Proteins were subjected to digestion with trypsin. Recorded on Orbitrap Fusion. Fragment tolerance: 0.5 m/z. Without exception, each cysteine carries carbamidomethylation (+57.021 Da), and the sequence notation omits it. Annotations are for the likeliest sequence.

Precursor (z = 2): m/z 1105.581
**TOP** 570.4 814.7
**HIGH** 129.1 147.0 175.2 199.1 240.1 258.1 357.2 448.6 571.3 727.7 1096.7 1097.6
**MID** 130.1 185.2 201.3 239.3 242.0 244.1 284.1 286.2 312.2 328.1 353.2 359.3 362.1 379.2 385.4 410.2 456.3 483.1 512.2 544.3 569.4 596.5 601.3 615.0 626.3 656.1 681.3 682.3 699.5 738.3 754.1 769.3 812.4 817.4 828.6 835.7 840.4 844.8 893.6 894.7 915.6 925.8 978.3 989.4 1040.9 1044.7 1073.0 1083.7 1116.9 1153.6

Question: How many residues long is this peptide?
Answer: Its length is 22 residues.

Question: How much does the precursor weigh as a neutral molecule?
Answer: From (m/z − 1.00728) × 2 we get 2209.147 Da.

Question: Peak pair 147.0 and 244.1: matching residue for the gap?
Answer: A residue mass of 97.1, that of proline (P), matches the observed gap of 97.1.

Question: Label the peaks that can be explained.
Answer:
129.1  y1-H2O
147.0  y1
199.1  b2
244.1  y2
328.1  b3
456.3  b4
569.4  b5
570.4  y6
571.3  y6 isotope
626.3  b6
681.3  y7-H2O
738.3  b7-NH3
812.4  y8
1096.7  precursor-H2O^2+
1097.6  y11

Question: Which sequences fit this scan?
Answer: {"VVEQLGEADTAATILEPGTAPK": 0.99}

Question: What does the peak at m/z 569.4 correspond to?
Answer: That's b5 at m/z 569.4, in other words the first 5 residues (VVEQL), charge 1+.